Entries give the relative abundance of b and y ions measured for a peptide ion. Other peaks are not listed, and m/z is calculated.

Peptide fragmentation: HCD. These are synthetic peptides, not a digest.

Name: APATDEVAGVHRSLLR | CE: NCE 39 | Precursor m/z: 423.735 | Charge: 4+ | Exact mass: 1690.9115
169.097   24.0 [b_2] | 175.119   45.0 [y_1] | 240.134   6.0 [b_3] | 261.165   2.0 [y_6^3]
288.203   4.0 [y_2] | 294.187   1.0 [y_7^3] | 313.195   3.0 [y_8^3] | 322.714   4.0 [y_5^2]
336.874   2.0 [y_9^3] | 341.182   2.0 [b_4] | 391.243   19.0 [y_6^2] | 401.287   3.0 [y_3]
440.777   7.0 [y_7^2] | 456.209   10.0 [b_5] | 469.288   60.0 [y_8^2] | 488.319   18.0 [y_4]
504.807   100.0 [y_9^2] | 554.341   16.0 [y_10^2] | 585.251   12.0 [b_6] | 618.862   10.0 [y_11^2]
676.376   10.0 [y_12^2] | 684.320   1.0 [b_7] | 726.900   4.0 [y_13^2] | 762.418   3.0 [y_14^2]
781.479   2.0 [y_6]
$$$$

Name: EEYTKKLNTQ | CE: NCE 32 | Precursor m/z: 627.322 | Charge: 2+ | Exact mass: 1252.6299
147.076   98.7 [y_1] | 248.124   59.7 [y_2] | 259.092   100.0 [b_2] | 362.167   6.5 [y_3]
366.224   5.2 [y_6^2] | 416.748   13.0 [y_7^2] | 422.156   13.0 [b_3] | 475.251   6.5 [y_4]
498.280   68.8 [y_8^2] | 523.203   7.8 [b_4] | 554.288   31.2 [b_9^2] | 562.801   20.8 [y_9^2]
603.346   49.3 [y_5] | 731.441   55.9 [y_6] | 779.393   9.1 [b_6] | 832.489   70.1 [y_7]
892.477   19.5 [b_7] | 995.552   46.8 [y_8] | 1006.520   15.6 [b_8] | 1107.568   10.4 [b_9]
$$$$

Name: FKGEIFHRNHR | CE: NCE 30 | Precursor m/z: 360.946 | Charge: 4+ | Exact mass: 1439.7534
175.119   32.0 [y_1] | 276.171   7.0 [b_2] | 289.488   8.0 [y_6^3] | 291.665   10.0 [y_4^2]
327.183   6.0 [y_7^3] | 360.194   72.0 [y_5^2] | 361.697   5.0 [b_6^2] | 389.204   7.0 [y_9^3]
426.221   30.0 [y_3] | 431.902   7.0 [y_10^3] | 433.728   100.0 [y_6^2] | 462.235   9.0 [b_4]
490.270   62.0 [y_7^2] | 554.792   13.0 [y_8^2] | 565.299   5.0 [b_9^2] | 583.302   95.0 [y_9^2]
$$$$

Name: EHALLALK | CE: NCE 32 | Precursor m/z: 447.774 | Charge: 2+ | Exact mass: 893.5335
147.113   100.0 [y_1] | 260.197   45.0 [y_2] | 267.109   82.0 [b_2] | 331.234   38.0 [y_3]
338.146   45.0 [b_3] | 383.253   67.0 [y_7^2] | 444.318   41.0 [y_4] | 451.230   28.0 [b_4]
557.402   27.0 [y_5] | 564.314   31.0 [b_5] | 628.439   94.0 [y_6] | 635.351   42.0 [b_6]
$$$$

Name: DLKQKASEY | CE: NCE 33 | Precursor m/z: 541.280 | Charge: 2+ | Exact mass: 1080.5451
182.081   85.0 [y_1] | 229.118   24.0 [b_2] | 311.124   10.0 [y_2] | 357.213   12.0 [b_3]
398.156   6.0 [y_3] | 427.224   100.0 [y_7^2] | 450.743   28.0 [b_8^2] | 469.193   4.0 [y_4]
483.766   91.0 [y_8^2] | 485.272   22.0 [b_4] | 597.288   48.0 [y_5] | 613.367   11.0 [b_5]
684.404   19.0 [b_6] | 725.346   77.0 [y_6] | 771.436   16.0 [b_7] | 853.441   79.0 [y_7]
900.479   18.0 [b_8]
$$$$

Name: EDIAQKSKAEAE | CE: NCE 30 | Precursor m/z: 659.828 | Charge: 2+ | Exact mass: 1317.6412
148.060   32.0 [y_1] | 219.098   57.0 [y_2] | 245.077   100.0 [b_2] | 348.140   8.0 [y_3]
358.161   60.0 [b_3] | 419.177   10.0 [y_4] | 429.198   22.0 [b_4] | 445.733   7.0 [y_8^2]
481.251   38.0 [y_9^2] | 486.261   10.0 [b_9^2] | 537.793   87.0 [y_10^2] | 547.272   12.0 [y_5]
550.783   34.0 [b_10^2] | 557.257   14.0 [b_5] | 586.301   39.0 [b_11^2] | 595.307   30.0 [y_11^2]
634.304   50.0 [y_6] | 685.352   3.0 [b_6] | 762.399   62.0 [y_7] | 772.384   11.0 [b_7]
890.458   35.0 [y_8] | 900.479   10.0 [b_8] | 961.495   57.0 [y_9] | 971.516   13.0 [b_9]
1074.579   7.0 [y_10] | 1100.558   16.0 [b_10] | 1171.595   5.0 [b_11]
$$$$